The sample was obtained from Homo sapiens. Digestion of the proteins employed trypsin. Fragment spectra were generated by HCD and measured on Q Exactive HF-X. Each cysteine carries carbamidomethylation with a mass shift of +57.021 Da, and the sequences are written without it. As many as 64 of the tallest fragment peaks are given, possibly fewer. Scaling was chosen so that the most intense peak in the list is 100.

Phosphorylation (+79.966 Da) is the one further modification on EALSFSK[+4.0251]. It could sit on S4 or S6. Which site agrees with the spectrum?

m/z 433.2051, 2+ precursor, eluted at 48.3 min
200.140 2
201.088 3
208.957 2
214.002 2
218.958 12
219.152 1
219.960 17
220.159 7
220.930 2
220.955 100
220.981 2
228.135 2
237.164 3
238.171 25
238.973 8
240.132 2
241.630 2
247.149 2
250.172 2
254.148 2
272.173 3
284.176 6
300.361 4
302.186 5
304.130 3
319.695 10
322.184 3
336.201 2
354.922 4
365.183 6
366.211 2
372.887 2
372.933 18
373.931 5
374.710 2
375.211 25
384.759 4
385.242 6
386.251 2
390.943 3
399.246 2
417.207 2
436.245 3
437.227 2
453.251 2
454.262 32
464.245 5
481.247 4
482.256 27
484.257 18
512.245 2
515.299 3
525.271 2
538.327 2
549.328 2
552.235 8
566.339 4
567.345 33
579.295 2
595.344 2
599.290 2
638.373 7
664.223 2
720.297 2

Result: site S4, EALS[+79.9663]FSK[+4.0251]. Agreement with y2 at 238.171 and y3 at 385.242 is found for S4 but not for S6.

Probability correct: 99%
Ion assignments:
* 201.088 = b2
* 220.159 = y2-H2O
* 238.171 = y2
* 284.176 = y5-H3PO4^2+
* 319.695 = y6-H3PO4^2+
* 385.242 = y3
* 454.262 = y4-H3PO4
* 552.235 = y4
* 567.345 = y5-H3PO4
* 638.373 = y6-H3PO4